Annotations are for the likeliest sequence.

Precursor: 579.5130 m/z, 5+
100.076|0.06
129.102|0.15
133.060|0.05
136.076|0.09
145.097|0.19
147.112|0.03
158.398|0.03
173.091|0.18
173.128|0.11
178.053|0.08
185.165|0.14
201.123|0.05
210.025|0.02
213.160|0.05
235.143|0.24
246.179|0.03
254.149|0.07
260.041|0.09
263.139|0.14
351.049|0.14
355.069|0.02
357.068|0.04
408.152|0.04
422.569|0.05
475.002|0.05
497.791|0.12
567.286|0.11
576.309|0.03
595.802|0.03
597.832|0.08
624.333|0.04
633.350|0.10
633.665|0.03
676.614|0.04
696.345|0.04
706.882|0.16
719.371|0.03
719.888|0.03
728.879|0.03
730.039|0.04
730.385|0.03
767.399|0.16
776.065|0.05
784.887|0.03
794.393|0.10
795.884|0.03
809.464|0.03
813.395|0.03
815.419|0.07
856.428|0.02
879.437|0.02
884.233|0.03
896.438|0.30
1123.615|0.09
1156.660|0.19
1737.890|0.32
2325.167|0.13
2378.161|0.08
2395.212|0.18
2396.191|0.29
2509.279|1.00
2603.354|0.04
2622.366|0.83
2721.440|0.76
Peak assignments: 129.102: y1-H2O+, 136.076: immonium Y, 145.097: a2+, 147.112: y1+, 173.091: b2+, 173.128: internal TV-CO, 185.165: internal VI-CO, 201.123: internal TV, 213.160: internal VI, 246.179: y2+, 254.149: b3-H2O+, 422.569: y12+++, 497.791: y9++, 597.832: y11++, 633.350: y12++, 719.371: y14++, 719.888: b14-H2O++, 730.039: y21+++, 784.887: y15++, 809.464: y7+, 813.395: y16++, 1123.615: y10+, 2325.167: y22+, 2378.161: y23-H2O+, 2396.191: y23+, 2509.279: y24+, 2622.366: y25+, 2721.440: y26+
First choice: ATVILAHTIKGYGMGDAAEGKNIAHQVK
Chance of being right: 99%
PTMs: none
Calculated monoisotopic mass: 2892.5280 Da
Mass error: +0.2 ppm
Bonds covered: 16 of 27

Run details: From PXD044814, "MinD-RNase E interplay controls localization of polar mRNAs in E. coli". The sample was prepared from Escherichia coli. Sample details: strain: chi1488 (minicell-producing); material: minicells (cell poles); extract: anti-GFP pull-down of MS2-GFP-bound RNA, on-bead tryptic digest. The protein sample was treated with trypsin for digestion. Recorded on Q Exactive Plus. The software merged each recognised isotope cluster into one peak at charge 1.